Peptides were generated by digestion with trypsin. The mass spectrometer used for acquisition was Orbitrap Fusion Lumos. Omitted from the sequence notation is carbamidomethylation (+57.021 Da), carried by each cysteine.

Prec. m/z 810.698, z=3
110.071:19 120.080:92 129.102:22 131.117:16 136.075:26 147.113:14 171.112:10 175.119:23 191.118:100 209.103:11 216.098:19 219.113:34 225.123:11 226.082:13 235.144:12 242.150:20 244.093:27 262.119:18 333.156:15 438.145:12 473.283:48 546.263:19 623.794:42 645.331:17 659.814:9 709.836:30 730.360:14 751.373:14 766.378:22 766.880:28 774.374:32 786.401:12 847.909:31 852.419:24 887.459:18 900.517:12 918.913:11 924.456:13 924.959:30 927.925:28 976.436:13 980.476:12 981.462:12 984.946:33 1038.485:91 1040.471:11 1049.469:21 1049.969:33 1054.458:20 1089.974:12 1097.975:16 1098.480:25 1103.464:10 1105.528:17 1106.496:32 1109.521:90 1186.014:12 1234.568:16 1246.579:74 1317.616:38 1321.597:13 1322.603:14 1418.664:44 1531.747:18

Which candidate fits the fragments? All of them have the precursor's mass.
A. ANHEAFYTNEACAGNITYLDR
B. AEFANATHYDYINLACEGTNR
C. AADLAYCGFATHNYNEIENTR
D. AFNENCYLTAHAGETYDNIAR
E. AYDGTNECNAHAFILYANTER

Choice D, AFNENCYLTAHAGETYDNIAR.

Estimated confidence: 0.99
Assigned peaks: 110.071 is imm. H, 120.080 is imm. F, 136.075 is imm. Y, 175.119 is y1, 191.118 is a2, 209.103 is int AH, 216.098 is int NE-28, 219.113 is b2, 226.082 is int NE-18, 244.093 is int NE, 262.119 is int FN, 333.156 is b3, 438.145 is int NCY, 473.283 is y4, 546.263 is y10-18(2+), 623.794 is y11(2+), 709.836 is y13(2+), 751.373 is y6, 766.378 is y14(2+), 766.880 is y14(2+) iso1, 847.909 is y15(2+), 852.419 is y7, 918.913 is y16-18(2+), 927.925 is y16(2+), 976.436 is y17-17(2+), 981.462 is y8, 984.946 is y17(2+), 1038.485 is y9, 1040.471 is y18-18(2+), 1049.469 is y18(2+), 1049.969 is y18(2+) iso1, 1097.975 is y19-17(2+), 1098.480 is y19-17(2+) iso1, 1106.496 is y19(2+), 1109.521 is y10, 1246.579 is y11, 1317.616 is y12, 1418.664 is y13, 1531.747 is y14